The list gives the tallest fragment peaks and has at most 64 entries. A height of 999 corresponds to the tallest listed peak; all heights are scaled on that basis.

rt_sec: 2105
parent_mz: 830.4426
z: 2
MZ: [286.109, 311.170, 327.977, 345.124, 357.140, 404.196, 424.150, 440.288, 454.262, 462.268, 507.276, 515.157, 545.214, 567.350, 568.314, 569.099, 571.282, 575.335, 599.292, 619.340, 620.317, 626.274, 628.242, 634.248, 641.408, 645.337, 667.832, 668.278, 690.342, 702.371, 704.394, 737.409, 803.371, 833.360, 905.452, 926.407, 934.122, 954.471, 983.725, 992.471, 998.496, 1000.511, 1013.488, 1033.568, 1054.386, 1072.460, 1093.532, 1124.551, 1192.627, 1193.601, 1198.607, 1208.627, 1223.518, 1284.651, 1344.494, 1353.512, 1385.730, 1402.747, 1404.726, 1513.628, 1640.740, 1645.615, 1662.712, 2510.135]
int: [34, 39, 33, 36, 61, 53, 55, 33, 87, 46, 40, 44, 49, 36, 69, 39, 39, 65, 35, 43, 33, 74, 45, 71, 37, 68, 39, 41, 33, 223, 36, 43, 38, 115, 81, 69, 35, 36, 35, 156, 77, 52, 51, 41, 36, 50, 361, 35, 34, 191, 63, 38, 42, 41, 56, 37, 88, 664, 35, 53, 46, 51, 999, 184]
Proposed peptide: SGIPIVTSPYQIHFT
Est. probability: 85%
Next best: another sequence or form (15%)
Modifications: none
Calculated monoisotopic mass: 1658.8668 Da
Matched intensity: 23%
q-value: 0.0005
Source protein: Complement C3 (C3, P01024)
Precursor neutral mass: 1658.871 Da
Marked peaks:
y3 404.196
b6 567.350
y5 645.337
y7 905.452
y9 1093.532
y12 1402.747

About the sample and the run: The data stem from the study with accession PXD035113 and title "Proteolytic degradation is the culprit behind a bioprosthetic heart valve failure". The sample was taken from Homo sapiens. The study asks which factors drive structural valve deterioration of bioprosthetic heart valves fixed with ethylene glycol diglycidyl ether (EGDE) instead of glutaraldehyde. Proteomes of EGDE-treated bioprosthetic valves explanted because of structural valve deterioration were compared with native aortic valves excised for calcific aortic valve disease. For digestion, trypsin was used. Spectra were acquired on maXis.